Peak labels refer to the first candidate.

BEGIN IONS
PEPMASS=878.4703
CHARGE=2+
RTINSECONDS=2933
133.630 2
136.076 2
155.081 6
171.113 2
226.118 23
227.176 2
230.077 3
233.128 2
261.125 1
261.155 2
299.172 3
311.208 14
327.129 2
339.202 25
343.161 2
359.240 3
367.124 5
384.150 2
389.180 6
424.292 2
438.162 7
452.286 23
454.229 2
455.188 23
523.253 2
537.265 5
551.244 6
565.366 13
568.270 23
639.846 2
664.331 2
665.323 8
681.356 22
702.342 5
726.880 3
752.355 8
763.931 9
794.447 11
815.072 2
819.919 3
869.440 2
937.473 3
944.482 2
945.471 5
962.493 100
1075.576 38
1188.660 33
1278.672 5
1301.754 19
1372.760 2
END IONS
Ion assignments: 261.16: y2 +NK; 537.27: y4 +FE; 665.32: y6 +GA; 752.36: y7 +S; 962.49: y9 +PL; 1075.58: y10 +I; 1188.66: y11 +I; 1301.75: y12 +I; 763.93: y15^2 +PGA; 230.08: b2 +ND; 327.13: b3 +P; 384.15: b4 +G; 455.19: b5 +A; 568.27: b6 +I; 681.36: b7 +I; 794.45: b8 +I; 944.48: y9-18; 945.47: y9-17; 367.12: b4-17; 438.16: b5-17; 551.24: b6-17; 664.33: b7-17; 155.08: internal PG; 226.12: internal PGA; 227.18: internal II; 339.20: internal PGAI; 452.29: internal PGAII; 565.37: internal PGAIII
Proposed sequence: NDPGAIIIPLSGAFENK
Conf.: 99%
Other possibilities: n/a
PTMs: none | Elemental formula: C79H126N20O25 | Calculated monoisotopic mass: 1754.9203 Da | Precursor error: +3.3 ppm | Explained intensity: 86% | Bonds covered: 11 of 16 | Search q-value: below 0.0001 | Protein: Obg-like ATPase 1 (NEZAVI_LOCUS12966, A0A9P0HMG8) | Measured neutral mass: 1754.926 Da | Order not shown by the fragments: N1-D2, P9-L10, G12-A13, F14-E15, N16-K17

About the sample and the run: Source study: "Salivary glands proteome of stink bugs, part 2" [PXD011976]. This sample is of Nezara viridula origin. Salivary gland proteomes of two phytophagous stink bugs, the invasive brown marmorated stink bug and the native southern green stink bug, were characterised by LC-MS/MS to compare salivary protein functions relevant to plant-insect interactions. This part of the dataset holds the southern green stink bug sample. Sample conditions: material: salivary glands; sex and stage: mature female; extract: soluble protein extract, trypsin digest. The proteins had been digested by trypsin. Data were collected on Q Exactive Plus.